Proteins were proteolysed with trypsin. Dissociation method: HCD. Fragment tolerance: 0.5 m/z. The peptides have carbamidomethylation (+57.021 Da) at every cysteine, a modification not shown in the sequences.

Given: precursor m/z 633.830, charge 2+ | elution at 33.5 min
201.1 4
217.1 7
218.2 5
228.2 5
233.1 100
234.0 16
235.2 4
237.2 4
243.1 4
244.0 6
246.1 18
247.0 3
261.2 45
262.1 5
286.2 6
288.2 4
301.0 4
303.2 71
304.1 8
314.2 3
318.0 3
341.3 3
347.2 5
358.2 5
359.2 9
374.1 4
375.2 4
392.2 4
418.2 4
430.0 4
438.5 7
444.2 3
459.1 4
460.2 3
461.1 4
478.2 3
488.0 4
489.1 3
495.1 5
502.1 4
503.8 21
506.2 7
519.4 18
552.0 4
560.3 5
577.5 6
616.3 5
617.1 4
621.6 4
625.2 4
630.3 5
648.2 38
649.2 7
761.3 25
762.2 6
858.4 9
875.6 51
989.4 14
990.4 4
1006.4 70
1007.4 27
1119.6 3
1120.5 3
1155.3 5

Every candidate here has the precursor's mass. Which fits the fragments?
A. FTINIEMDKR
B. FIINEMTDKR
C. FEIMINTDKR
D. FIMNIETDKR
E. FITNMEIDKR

Choose D, FIMNIETDKR.

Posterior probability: 0.99
Annotation: 233.1 = a2, 243.1 = b2-H2O, 261.2 = b2, 286.2 = y2-NH3, 303.2 = y2, 374.1 = b3-H2O, 392.2 = b3, 418.2 = y3, 478.2 = a4, 503.8 = y8++, 506.2 = b4, 519.4 = y4, 630.3 = y5-H2O, 648.2 = y5, 649.2 = y5 isotope, 761.3 = y6, 762.2 = y6 isotope, 858.4 = y7-NH3, 875.6 = y7, 989.4 = y8-NH3, 990.4 = y8-NH3 isotope, 1006.4 = y8, 1007.4 = y8 isotope, 1119.6 = y9, 1120.5 = y9 isotope